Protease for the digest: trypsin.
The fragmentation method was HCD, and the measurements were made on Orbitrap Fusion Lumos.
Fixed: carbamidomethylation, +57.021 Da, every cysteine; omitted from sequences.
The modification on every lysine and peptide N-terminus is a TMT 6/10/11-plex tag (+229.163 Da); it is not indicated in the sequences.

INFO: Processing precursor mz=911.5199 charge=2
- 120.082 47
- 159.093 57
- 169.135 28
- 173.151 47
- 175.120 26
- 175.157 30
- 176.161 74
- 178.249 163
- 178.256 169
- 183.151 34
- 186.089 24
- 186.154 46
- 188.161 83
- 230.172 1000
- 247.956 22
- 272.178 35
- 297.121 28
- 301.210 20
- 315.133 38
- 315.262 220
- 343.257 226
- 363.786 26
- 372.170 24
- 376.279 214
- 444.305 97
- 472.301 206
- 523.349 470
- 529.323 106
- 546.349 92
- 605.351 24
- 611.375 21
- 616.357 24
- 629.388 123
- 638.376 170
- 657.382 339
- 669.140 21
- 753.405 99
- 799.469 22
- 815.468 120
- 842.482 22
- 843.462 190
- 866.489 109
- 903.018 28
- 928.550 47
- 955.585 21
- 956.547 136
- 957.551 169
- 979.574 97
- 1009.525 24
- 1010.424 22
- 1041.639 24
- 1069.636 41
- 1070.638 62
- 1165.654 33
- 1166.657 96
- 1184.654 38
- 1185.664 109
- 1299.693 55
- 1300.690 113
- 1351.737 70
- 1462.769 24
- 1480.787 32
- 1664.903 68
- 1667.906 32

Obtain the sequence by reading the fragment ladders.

The precursor appears at m/z 911.5199 with charge 2+; its neutral mass is 1821.025 Da.

y series, C-terminal end first, starting from the mass of water plus a proton (19.018):
y1 376.279: +357.261 = K(+229.16)
y2 523.349: +147.070 = F
y3 638.376: +115.027 = D
y4 753.405: +115.029 = D
y5 866.489: +113.084 = L/I
y6 979.574: +113.085 = L/I
y7 1165.654: +186.080 = W
MH+ exceeds the last y ion by 656.38, corresponding to a gap of unknown composition

b ions: N-terminus first, starting mass one proton (1.007):
b1 343.257: +342.250 = L/I with the terminal +229.16
b2 472.301: +129.044 = E
b3 529.323: +57.022 = G
b4 657.382: +128.059 = Q
b5 843.462: +186.080 = W
b6 956.547: +113.085 = L/I
b7 1069.636: +113.089 = L/I
b8 1184.654: +115.018 = D
b9 1299.693: +115.039 = D
Delta mass, final b ion to full peptide (MH+ minus water): 504.33 = possibly F + K(+229.16)

So the match is IEGQWLIDDFK, and its mass works out to 1821.008 Da. Telling L from I takes more than these masses.

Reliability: almost certain, 99%
Ions assigned:
m/z 120.082: Imm-F
m/z 159.093: Imm-W
m/z 186.089: internal GQ
m/z 230.172: tag ion
m/z 297.121: internal EGQ-18
m/z 315.133: internal EGQ
m/z 315.262: a1
m/z 343.257: b1
m/z 372.170: internal GQW
m/z 376.279: y1
m/z 444.305: a2
m/z 472.301: b2
m/z 523.349: y2
m/z 529.323: b3
m/z 629.388: a4
m/z 638.376: y3
m/z 657.382: b4
m/z 753.405: y4
m/z 815.468: a5
m/z 843.462: b5
m/z 866.489: y5
m/z 928.550: a6
m/z 956.547: b6
m/z 979.574: y6
m/z 1041.639: a7
m/z 1069.636: b7
m/z 1165.654: y7
m/z 1166.657: b8-18
m/z 1184.654: b8
m/z 1299.693: b9